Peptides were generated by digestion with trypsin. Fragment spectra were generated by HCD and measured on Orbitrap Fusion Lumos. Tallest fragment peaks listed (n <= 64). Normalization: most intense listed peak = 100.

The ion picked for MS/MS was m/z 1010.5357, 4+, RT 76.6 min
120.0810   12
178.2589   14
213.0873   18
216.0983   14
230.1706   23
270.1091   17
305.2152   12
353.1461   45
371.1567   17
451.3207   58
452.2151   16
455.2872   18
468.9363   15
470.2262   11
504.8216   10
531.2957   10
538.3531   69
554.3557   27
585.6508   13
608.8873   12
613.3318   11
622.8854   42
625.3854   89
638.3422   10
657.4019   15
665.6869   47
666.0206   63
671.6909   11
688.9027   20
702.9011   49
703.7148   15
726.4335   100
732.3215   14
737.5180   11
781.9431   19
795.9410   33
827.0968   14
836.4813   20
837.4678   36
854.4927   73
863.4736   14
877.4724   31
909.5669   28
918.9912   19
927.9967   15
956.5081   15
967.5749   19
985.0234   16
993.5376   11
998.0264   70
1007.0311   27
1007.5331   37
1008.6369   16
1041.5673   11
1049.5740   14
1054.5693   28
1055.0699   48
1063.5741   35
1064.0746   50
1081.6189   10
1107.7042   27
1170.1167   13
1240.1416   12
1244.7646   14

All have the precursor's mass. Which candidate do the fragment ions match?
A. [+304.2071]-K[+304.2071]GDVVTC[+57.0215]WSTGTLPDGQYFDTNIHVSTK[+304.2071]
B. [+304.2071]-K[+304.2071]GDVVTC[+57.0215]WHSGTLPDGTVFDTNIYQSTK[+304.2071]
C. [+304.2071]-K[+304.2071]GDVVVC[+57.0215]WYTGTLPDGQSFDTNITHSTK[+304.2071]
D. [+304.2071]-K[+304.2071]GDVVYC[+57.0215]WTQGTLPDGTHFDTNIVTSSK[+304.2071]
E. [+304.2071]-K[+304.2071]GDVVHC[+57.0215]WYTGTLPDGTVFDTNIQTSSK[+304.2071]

(E)

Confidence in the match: 99%
Fragment annotation:
451.3207 y1
538.3531 y2
625.3854 y3
726.4335 y4
854.4927 y5
967.5749 y6
1081.6189 y7
737.5180 b1
909.5669 b3
455.2872 b3++
1008.6369 b4
504.8216 b4++
1107.7042 b5
554.3557 b5++
1244.7646 b6
622.8854 b6++
702.9011 b7++
468.9363 b7+++
795.9410 b8++
877.4724 b9++
927.9967 b10++
956.5081 b11++
1007.0311 b12++
671.6909 b12+++
1063.5741 b13++
836.4813 y5-H2O
837.4678 y5-NH3
918.9912 b10-H2O++
998.0264 b12-H2O++
1054.5693 b13-H2O++
1055.0699 b13-NH3++
1240.1416 b17-NH3++
213.0873 int PD
216.0983 int TN
270.1091 int PDG
371.1567 int PDGT
470.2262 int PDGTV
120.0810 immonium F
305.2152 cleaved tag
1007.5331 b12++ iso1
1064.0746 b13++ iso1